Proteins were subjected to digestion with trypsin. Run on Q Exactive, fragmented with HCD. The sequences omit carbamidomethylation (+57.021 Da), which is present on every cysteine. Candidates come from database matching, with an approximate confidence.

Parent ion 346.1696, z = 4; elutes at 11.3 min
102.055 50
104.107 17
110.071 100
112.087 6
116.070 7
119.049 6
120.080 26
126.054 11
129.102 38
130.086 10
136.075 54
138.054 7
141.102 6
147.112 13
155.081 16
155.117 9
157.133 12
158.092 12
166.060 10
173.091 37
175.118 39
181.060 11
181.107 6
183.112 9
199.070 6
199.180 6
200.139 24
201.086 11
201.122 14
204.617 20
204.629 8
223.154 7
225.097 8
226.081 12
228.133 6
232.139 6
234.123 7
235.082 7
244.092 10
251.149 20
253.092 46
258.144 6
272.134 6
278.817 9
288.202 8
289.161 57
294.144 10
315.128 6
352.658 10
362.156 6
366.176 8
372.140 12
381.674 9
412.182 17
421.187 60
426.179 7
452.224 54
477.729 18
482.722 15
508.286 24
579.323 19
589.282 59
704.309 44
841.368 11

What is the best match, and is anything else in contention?
AENLLHDHYGGR (99%)

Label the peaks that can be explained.
immonium E (102.055), immonium H (110.071), immonium R-NH3 (112.087), immonium Y (136.075), y1-NH3+ (158.092), a2+ (173.091), y1+ (175.118), int. NL-CO (200.139), b2+ (201.086), int. LH-CO (223.154), int. HD-CO (225.097), int. EN-H2O (226.081), int. NL (228.133), y2+ (232.139), int. EN (244.092), int. LH (251.149), int. HD (253.092), y3-NH3+ (272.134), y3+ (289.161), b3+ (315.128), y6++ (352.658), int. LHD (366.176), y7-H2O++ (412.182), y7++ (421.187), y4+ (452.224), y8++ (477.729), y5+ (589.282), y6+ (704.309), y7+ (841.368)

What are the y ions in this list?
y1, y2, y3, y4, y5, y6, y7 and y8.

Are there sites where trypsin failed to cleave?
No missed sites.

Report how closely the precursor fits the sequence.
Theoretical m/z = 346.1706, thus error = -3.0 ppm.